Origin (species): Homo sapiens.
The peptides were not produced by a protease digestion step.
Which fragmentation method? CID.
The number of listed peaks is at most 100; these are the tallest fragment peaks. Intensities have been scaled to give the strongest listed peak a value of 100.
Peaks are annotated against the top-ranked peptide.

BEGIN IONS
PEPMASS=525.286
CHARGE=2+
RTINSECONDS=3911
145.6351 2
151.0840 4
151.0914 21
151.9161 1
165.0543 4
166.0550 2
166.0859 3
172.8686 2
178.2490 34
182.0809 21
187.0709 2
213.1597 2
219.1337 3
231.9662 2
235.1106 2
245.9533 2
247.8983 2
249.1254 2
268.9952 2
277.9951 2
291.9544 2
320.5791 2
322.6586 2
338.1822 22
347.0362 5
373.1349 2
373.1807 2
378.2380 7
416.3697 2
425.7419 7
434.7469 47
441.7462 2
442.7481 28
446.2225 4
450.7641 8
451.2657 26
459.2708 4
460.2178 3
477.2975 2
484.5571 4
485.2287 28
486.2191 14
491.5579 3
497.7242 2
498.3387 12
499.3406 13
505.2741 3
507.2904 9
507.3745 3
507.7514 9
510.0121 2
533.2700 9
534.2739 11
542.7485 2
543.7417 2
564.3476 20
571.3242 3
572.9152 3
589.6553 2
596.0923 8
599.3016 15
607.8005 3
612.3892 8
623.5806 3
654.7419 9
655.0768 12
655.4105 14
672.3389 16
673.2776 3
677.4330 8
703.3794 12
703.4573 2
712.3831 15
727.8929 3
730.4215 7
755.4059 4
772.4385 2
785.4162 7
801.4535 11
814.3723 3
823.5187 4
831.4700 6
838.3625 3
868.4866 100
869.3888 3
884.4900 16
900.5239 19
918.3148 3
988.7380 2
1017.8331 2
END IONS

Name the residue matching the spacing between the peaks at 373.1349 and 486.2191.
Gap of 113.0842 observed, consistent with residue mass 113.0841 for leucine or isoleucine (L/I).

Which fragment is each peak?
b8 868.4866 | b8++ 434.7469 | y3 451.2657 | y2 338.1822 | y1 182.0809 | y4 564.3476 | b6 599.3016 | b7 712.3831 | b5 486.2191 | y5 677.4330 | b8-H2O++ 425.7419 | b4 373.1349 | b2 187.0709

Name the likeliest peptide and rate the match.
ADADLLLRY (0.99)